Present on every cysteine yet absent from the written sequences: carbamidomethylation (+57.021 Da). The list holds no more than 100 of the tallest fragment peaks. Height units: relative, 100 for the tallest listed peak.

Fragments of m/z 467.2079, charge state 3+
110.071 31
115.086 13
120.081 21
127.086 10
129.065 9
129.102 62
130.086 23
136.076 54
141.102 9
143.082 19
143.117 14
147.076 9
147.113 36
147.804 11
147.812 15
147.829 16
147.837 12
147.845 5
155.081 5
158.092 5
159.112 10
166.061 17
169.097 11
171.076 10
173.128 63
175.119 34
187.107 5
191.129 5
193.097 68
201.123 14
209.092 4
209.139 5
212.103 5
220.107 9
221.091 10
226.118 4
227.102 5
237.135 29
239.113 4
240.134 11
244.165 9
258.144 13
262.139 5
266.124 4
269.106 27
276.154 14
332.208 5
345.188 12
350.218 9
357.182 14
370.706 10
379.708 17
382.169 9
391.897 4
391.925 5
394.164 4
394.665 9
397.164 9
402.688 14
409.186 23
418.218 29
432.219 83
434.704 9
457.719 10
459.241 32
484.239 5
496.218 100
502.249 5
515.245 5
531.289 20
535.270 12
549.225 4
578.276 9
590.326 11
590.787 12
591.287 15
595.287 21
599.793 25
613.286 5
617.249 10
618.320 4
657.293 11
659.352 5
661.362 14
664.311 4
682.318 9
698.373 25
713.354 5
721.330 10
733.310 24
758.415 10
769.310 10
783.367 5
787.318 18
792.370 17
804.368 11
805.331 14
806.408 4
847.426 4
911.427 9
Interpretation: GYMHQTSVSSM[+15.9949]R (99%)
Modified residues: oxidation on M11 | Molecular formula: C56H90N18O20S2 | Mass error: -0.1 ppm | Taxon: Homo sapiens | Measured neutral mass: 1398.602 Da | Specificity: one end was not made by the enzyme
Peaks accounted for: {"110.071": "imm. H", "136.076": "imm. Y", "158.092": "y1-NH3", "175.119": "y1", "193.097": "a2", "221.091": "b2", "345.188": "y3-CH4SO", "394.164": "b7-H2O(2+)", "397.164": "internal-MHQ", "409.186": "y3", "432.219": "y4-CH4SO", "496.218": "y4", "531.289": "y5-CH4SO", "595.287": "y5", "617.249": "b5", "618.320": "y6-CH4SO", "664.311": "y6-H2O", "682.318": "y6", "783.367": "y7", "787.318": "b7-H2O", "805.331": "b7", "847.426": "y8-CH4SO", "911.427": "y8"}

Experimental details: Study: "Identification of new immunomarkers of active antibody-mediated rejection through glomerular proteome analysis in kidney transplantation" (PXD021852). Sampled organism(s): Homo sapiens. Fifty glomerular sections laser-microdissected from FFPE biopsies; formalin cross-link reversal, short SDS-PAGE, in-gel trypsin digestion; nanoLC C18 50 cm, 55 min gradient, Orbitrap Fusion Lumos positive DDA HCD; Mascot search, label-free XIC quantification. Recorded for this sample: material: laser-microdissected glomeruli from FFPE kidney allograft biopsy. Protease: trypsin. Acquisition instrument: Orbitrap Fusion Lumos.